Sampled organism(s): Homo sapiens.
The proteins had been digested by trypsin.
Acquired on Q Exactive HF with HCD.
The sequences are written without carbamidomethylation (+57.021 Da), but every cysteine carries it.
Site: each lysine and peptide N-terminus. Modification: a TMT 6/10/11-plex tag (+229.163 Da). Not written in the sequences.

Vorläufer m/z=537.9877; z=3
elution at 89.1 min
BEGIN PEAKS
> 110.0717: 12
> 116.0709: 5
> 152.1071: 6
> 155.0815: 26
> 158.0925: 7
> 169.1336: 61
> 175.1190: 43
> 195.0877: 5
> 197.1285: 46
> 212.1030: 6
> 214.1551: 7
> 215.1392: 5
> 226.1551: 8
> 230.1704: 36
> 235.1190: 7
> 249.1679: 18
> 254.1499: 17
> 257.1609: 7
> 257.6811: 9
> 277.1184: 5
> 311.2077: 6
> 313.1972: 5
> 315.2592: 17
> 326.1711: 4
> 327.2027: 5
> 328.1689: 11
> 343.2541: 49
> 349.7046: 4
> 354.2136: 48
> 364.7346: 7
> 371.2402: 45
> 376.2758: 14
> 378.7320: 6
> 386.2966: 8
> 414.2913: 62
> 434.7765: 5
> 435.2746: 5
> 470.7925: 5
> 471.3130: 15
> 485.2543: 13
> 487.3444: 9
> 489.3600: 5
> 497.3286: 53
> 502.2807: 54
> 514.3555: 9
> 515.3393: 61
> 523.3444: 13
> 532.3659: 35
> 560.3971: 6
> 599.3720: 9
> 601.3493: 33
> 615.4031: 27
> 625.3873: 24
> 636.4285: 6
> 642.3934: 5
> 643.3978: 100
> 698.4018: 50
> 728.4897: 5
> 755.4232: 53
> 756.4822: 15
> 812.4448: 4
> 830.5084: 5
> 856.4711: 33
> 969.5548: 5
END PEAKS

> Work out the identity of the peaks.
175.12,y(1)
371.24,y(3)
502.28,y(4)
601.35,y(5)
698.40,y(6)
349.70,y(6)^2
755.42,y(7)
856.47,y(8)
969.55,y(9)
343.25,b(1)
414.29,b(2)
515.34,b(3)
643.40,b(4)
756.48,b(5)
158.09,y(1)-17
257.16,y(2)-17
354.21,y(3)-17
485.25,y(4)-17
497.33,b(3)-18
625.39,b(4)-18
315.26,a(1)
386.30,a(2)
487.34,a(3)
615.40,a(4)
728.49,a(5)
155.08,GP internal
169.13,PV-28 internal
197.13,PV internal
215.14,LT internal
254.15,GPV internal
328.17,PVM internal
230.17,whole tag

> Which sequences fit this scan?
LATQLTGPVMPVR
Conf.: 0.99

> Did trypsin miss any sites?
Count: 0.

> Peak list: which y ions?
y1, y3, y4, y5, y6, y7, y8 and y9.